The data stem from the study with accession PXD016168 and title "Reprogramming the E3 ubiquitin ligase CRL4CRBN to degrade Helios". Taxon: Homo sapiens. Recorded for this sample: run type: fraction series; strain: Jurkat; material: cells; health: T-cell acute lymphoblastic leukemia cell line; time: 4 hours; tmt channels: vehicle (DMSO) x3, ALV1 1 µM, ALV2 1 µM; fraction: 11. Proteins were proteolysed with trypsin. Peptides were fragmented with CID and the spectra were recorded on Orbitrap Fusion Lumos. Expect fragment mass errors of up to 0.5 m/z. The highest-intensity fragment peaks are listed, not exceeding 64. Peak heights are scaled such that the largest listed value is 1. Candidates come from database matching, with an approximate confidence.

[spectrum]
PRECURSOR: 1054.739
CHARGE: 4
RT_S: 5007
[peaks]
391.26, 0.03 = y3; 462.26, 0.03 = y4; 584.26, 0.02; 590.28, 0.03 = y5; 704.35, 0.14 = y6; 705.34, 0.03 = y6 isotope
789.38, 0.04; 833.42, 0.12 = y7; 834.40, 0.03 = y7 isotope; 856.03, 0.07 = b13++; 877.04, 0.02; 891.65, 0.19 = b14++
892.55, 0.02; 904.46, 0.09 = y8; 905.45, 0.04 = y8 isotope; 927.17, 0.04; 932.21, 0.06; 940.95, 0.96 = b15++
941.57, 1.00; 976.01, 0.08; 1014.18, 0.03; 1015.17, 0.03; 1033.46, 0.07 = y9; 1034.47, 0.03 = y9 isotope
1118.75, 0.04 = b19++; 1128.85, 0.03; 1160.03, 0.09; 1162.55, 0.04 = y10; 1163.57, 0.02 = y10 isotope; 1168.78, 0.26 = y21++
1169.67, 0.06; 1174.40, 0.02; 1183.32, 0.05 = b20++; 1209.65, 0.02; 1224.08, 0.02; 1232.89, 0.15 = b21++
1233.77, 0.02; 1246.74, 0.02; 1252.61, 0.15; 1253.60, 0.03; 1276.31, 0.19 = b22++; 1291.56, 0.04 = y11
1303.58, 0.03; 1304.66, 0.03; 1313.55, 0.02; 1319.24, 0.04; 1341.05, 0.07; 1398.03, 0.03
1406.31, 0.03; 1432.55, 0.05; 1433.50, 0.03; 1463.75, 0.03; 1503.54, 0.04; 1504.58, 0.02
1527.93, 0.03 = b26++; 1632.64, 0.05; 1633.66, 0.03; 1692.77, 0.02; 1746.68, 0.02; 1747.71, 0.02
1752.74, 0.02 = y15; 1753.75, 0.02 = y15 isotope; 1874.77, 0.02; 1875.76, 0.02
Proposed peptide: [+229.1629]-AK[+229.1629]QEPEVN[-17.0265]GGSGDAVPSGNEVSENMEEEAENQAESR - 0.60
Precursor neutral mass: 4214.927 Da